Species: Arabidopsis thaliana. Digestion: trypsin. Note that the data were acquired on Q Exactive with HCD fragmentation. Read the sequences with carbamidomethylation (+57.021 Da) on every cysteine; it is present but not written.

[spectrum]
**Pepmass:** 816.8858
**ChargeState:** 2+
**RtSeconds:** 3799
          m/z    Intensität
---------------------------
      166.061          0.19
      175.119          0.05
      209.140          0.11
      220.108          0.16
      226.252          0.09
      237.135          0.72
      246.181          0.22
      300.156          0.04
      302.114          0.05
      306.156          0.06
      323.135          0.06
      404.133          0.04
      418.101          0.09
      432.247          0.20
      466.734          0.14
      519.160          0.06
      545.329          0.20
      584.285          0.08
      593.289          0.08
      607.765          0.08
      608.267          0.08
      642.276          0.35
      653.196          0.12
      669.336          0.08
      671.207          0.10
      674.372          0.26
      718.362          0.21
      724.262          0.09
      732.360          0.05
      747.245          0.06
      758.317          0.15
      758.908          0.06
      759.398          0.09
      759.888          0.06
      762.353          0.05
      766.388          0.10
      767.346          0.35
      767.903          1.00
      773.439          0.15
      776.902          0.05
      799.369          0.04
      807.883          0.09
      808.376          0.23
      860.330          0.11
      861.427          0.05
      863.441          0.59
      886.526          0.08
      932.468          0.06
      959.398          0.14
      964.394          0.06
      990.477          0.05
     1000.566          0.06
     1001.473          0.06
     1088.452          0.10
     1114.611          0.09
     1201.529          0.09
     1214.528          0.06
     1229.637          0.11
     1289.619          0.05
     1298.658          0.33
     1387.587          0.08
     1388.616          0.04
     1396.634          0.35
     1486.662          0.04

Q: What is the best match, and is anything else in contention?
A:
* VHS[+79.9663]DNNLVELGEVK, 99%

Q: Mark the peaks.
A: a2 at 209.140; b2 at 237.135; y2 at 246.181; internal-ELG at 300.156; b3-H3PO4 at 306.156; b3 at 404.133; y4 at 432.247; b4 at 519.160; y5 at 545.329; y6 at 674.372; y13-H3PO4^2 at 718.362; b6 at 747.245; b7-H3PO4 at 762.353; y13^2 at 767.346; precursor-H3PO4^2 at 767.903; y7 at 773.439; precursor-H2O^2 at 807.883; precursor-NH3^2 at 808.376; b7 at 860.330; b8-H3PO4 at 861.427; y8 at 886.526; b8 at 959.398; y9 at 1000.566; y10 at 1114.611; b10 at 1201.529; y11 at 1229.637; b12-H3PO4 at 1289.619; y12-H3PO4 at 1298.658; b12 at 1387.587; y12 at 1396.634; b13 at 1486.662

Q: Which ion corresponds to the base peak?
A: The peak at m/z 767.903 is precursor-H3PO4^2: the whole peptide after loss of phosphoric acid.